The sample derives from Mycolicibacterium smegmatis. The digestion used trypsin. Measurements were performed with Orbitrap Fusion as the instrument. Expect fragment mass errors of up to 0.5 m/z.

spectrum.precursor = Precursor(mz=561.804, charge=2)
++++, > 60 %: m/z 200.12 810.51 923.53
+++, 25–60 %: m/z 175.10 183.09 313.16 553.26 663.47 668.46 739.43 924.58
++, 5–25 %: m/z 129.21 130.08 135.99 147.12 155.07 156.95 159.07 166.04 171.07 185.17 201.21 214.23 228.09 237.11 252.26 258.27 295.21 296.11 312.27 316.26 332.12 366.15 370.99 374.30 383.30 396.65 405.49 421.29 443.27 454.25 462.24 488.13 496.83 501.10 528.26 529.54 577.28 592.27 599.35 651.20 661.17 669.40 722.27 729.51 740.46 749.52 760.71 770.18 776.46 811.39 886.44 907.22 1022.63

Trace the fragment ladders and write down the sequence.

The precursor at m/z 561.804 with charge 2+ has a neutral mass of 1121.593 Da.

The y-ion series, read from the C-terminus, with a start of 19.018 (water plus a proton):
y1 175.10: +156.08 = R
y2 312.27: +137.17 = H
y3 383.30: +71.03 = A
y4 454.25: +70.95 = A
y6 668.46: +214.21 = tentatively D + V, or L/I + T, order unknown
y7 739.43: +70.97 = A
y8 810.51: +71.08 = A
y9 923.53: +113.02 = L/I
Gap from the last y ion to MH+: 199.07 = tentatively A + K/Q, order unknown

Start at 1.007 (a proton) and follow the b series from the N-terminus:
b2 200.12: +199.11 = tentatively A + K/Q, order unknown
b3 313.16: +113.04 = L/I
b(n) 669.40: +356.24 = a gap, not read here
b(n) 740.46: +71.06 = A
Gap between the last b ion and the whole peptide (MH+, less water): 364.13 = a gap, not read here

Sequence with mass gaps: [199.11 Da]LAA[214.21 Da]AAHR. Each L may be isoleucine.

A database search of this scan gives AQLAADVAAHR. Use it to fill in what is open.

199.11: AQ, 199.096 by calculation
214.21: DV, 214.095 by calculation
Its calculated mass is 1121.594 Da, and the precursor gives 1121.593.

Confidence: secure
Ions assigned: y(1)+ 175.10, b(2)-NH3+ 183.09, b(2)+ 200.12, b(3)-NH3+ 296.11, y(2)+ 312.27, b(3)+ 313.16, b(4)-H2O+ or y(3)-NH3+ 366.15, y(3)+ 383.30, y(4)+ 454.25, y(9)++ 462.24, y(6)+ 668.46, b(7)+ 669.40, y(7)+ 739.43, b(8)+ 740.46, y(8)+ 810.51, y(9)+ 923.53, y(9)+ 13C 924.58